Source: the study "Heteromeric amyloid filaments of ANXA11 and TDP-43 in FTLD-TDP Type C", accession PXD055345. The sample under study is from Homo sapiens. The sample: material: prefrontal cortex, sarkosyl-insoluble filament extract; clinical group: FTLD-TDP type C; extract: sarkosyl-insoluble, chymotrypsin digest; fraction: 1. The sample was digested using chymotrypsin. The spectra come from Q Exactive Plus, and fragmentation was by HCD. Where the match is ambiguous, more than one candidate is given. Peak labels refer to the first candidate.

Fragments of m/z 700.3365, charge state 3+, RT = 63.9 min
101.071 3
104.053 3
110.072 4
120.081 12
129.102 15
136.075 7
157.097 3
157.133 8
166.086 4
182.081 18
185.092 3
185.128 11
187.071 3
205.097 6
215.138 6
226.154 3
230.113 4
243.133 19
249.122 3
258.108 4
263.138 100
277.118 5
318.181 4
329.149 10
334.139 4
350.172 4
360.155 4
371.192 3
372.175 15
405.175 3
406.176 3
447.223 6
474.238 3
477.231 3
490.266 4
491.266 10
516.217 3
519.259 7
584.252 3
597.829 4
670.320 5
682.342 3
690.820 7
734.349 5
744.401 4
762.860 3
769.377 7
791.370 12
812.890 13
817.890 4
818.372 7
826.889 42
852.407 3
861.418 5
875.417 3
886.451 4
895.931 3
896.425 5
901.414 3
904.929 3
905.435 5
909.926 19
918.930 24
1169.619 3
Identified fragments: [(101.071, "imm(Q)"), (104.053, "imm(M)"), (110.072, "imm(H)"), (120.081, "imm(F)"), (157.097, "PS-CO internal"), (166.086, "y1"), (185.092, "PS internal"), (263.138, "y2"), (350.172, "y3"), (447.223, "y4"), (670.320, "b11++"), (734.349, "b12++"), (762.860, "b13++"), (791.370, "b14++"), (817.890, "b15-H2O++"), (818.372, "b15-NH3++"), (826.889, "b15++"), (875.417, "b16++"), (886.451, "b7"), (909.926, "b17-H2O++"), (918.930, "b17++")]
Suggested sequence: DC[Carbamidomethyl]RKNVLGHMQQGGAPSPF
Probability: 99%
Calculated monoisotopic mass: 2097.9837 Da
Error: +1.9 ppm
Backbone bonds with an ion: 9 of 18
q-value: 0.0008
From protein: ATP-dependent 6-phosphofructokinase, platelet type (PFKP, Q01813)
Location: 663-681
Species: Homo sapiens